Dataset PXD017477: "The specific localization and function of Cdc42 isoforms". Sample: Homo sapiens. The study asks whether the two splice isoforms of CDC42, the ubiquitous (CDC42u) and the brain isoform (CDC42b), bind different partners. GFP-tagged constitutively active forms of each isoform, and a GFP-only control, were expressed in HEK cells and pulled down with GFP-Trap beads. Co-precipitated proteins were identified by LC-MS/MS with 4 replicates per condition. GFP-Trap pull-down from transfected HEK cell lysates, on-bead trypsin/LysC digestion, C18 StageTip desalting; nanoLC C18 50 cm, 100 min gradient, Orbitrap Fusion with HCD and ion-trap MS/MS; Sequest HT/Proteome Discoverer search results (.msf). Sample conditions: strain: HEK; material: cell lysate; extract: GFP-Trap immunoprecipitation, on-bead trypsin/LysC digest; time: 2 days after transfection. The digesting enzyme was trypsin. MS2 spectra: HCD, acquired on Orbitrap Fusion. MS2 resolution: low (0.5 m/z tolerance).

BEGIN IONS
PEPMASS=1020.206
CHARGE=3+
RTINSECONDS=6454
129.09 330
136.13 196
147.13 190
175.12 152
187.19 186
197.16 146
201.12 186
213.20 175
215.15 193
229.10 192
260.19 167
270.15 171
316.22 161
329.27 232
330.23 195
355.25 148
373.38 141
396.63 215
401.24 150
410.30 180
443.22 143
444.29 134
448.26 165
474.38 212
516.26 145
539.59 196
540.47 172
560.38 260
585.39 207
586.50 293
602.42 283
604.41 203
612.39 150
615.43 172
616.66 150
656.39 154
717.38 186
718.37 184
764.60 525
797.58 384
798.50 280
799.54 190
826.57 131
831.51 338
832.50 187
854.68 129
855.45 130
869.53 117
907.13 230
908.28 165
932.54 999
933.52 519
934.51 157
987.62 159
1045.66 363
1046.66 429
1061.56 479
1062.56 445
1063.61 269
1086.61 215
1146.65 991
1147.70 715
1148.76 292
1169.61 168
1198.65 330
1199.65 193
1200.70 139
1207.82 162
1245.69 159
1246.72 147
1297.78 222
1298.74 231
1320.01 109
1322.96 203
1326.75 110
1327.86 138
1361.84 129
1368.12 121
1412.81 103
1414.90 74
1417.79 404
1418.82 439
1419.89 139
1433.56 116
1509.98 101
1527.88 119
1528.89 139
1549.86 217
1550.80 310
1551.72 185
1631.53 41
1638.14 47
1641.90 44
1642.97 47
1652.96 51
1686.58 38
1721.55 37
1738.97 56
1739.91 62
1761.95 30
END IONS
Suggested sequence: SSLGPVGLDKMLVDDIGDVTITNDGATILK as its M+1 isotope, probability 0.80 / SSLGPVGLDKMLVDDIGDVTITN[Deamidated]DGATILK, probability 0.05
Either deamidation, or the instrument picked a heavier isotope.
Taxon: Homo sapiens | Observed mass: 3057.596 Da (M+1 peak)
Peak annotations, taking the likeliest candidate:
- 129.09: y1-H2O
- 147.13: y1
- 175.12: b2
- 187.19: y3^2
- 260.19: y2
- 270.15: b3-H2O
- 373.38: y3
- 474.38: y4
- 585.39: y6-NH3
- 602.42: y6
- 717.38: y7
- 764.60: b15^2
- 826.57: b9
- 831.51: y8
- 832.50: y8 isotope
- 907.13: b18^2
- 932.54: y9
- 933.52: y9 isotope
- 1045.66: y10
- 1146.65: y11
- 1147.70: y11 isotope
- 1198.65: b12
- 1199.65: b12 isotope
- 1245.69: y12
- 1246.72: y12 isotope
- 1297.78: b13
- 1412.81: b14
- 1417.79: y14
- 1418.82: y14 isotope
- 1527.88: b15
- 1528.89: b15 isotope